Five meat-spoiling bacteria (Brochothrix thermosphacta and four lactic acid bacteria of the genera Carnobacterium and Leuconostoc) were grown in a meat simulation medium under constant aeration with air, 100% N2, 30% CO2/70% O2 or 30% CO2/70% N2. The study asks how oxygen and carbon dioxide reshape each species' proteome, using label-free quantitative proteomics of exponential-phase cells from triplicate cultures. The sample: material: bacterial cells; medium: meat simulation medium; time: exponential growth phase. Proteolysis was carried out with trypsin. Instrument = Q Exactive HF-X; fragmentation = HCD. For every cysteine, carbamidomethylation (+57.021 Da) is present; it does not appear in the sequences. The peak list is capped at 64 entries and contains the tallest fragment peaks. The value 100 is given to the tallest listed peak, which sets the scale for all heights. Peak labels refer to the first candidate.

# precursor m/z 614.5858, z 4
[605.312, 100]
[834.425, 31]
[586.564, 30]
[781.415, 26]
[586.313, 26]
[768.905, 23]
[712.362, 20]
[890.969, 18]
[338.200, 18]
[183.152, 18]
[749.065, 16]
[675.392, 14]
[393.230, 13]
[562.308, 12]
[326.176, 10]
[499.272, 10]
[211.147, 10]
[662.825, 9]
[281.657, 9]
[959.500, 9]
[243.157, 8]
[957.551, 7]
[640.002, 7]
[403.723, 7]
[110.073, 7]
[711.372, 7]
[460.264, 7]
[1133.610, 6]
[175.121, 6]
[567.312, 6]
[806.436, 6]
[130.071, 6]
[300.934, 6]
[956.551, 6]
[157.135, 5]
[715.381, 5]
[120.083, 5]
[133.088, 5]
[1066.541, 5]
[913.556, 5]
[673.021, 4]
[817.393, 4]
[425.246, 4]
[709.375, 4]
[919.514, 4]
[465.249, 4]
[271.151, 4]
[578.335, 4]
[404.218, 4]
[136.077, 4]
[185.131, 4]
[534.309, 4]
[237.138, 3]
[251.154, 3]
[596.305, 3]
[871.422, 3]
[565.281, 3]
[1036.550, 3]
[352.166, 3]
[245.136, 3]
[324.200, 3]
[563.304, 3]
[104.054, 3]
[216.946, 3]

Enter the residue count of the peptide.
21 residues in total.

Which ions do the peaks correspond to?
- y1, 175.121
- y3, 393.230
- y5, 565.281
- y8^2, 499.272
- y10^2, 605.312
- y11^2, 662.825
- y12^2, 712.362
- y13^2, 768.905
- y14^2, 834.425
- y15^2, 890.969
- y16^2, 959.500
- y16^3, 640.002
- y17^3, 673.021
- y18^2, 1066.541
- y18^3, 711.372
- y19^3, 749.065
- y20^3, 781.415
- y20^4, 586.313
- b2, 211.147
- b6, 675.392
- b6^2, 338.200
- b8, 919.514
- b8^2, 460.264
- y10-H2O^2, 596.305
- a2, 183.152
- int. VH, 237.138
- int. LM, 245.136
- int. HL, 251.154
- int. PLD, 326.176
- int. DVH, 352.166
- int. PLDV, 425.246
- int. LDVH, 465.249
- int. PLDVH, 562.308
- immonium M, 104.054
- immonium H, 110.073
- immonium F, 120.083
- immonium Y, 136.077
- y20^4 13C, 586.564

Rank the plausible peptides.
LPLDVHLMIVDPDRYIGDFAR (firm, 99%)